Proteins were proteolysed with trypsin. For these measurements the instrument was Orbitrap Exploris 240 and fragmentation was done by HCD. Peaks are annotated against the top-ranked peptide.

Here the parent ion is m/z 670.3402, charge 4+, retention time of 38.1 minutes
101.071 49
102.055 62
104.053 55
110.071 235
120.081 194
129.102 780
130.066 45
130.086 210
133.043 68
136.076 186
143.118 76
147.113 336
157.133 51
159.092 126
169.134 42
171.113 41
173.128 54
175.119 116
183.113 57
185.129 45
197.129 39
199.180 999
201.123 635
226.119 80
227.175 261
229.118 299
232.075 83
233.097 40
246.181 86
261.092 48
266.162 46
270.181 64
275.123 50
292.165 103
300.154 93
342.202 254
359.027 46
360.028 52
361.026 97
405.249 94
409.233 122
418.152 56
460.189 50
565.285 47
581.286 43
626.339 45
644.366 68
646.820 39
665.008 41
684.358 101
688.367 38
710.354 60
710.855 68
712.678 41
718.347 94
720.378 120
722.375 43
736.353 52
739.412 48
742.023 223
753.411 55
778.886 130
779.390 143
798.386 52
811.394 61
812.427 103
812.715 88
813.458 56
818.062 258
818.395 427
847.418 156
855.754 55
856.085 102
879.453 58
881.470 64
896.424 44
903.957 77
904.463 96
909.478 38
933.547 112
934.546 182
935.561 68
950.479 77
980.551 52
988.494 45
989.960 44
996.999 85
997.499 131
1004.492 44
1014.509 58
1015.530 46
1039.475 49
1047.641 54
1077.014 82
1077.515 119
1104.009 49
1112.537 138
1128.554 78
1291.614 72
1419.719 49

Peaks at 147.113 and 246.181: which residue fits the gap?
The separation is 99.068, consistent with valine (V) at residue mass 99.068.

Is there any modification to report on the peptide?
Yes. Modification list: carbamidomethylation on C6.

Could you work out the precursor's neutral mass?
2677.332 Da; that is (m/z − 1.00728) times 4.

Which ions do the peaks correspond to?
147.113 -> y1, 246.181 -> y2, 684.358 -> y6, 1014.509 -> y9, 1128.554 -> y10, 1291.614 -> y11, 1419.719 -> y12, 710.354 -> y12²⁺, 778.886 -> y13²⁺, 847.418 -> y14²⁺, 565.285 -> y14³⁺, 903.957 -> y15²⁺, 996.999 -> y16²⁺, 665.008 -> y16³⁺, 1077.014 -> y17²⁺, 718.347 -> y17³⁺, 1112.537 -> y18²⁺, 742.023 -> y18³⁺, 818.062 -> y20³⁺, 855.754 -> y21³⁺, 227.175 -> b2, 342.202 -> b3, 129.102 -> y1-H2O, 130.086 -> y1-NH3, 988.494 -> y16-NH3²⁺, 1104.009 -> y18-NH3²⁺, 199.180 -> a2, 157.133 -> int IA-CO, 185.129 -> int IA, 201.123 -> int LD-CO, 229.118 -> int LD, 232.075 -> int AC(cam), 266.162 -> int HK, 275.123 -> int HH, 292.165 -> int KY, 300.154 -> int DIA, 418.152 -> int AC(cam)W, 460.189 -> int DIAC(cam), 110.071 -> imm H, 133.043 -> imm C(cam), 136.076 -> imm Y, 159.092 -> imm W, 710.855 -> y12²⁺+i, 779.390 -> y13²⁺+i, 818.395 -> y20³⁺+i, 856.085 -> y21³⁺+i, 904.463 -> y15²⁺+i, 997.499 -> y16²⁺+i, 1077.515 -> y17²⁺+i

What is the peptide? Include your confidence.
LLDIAC(cam)WIHHKYNSDKSSTYVK
Conf.: very high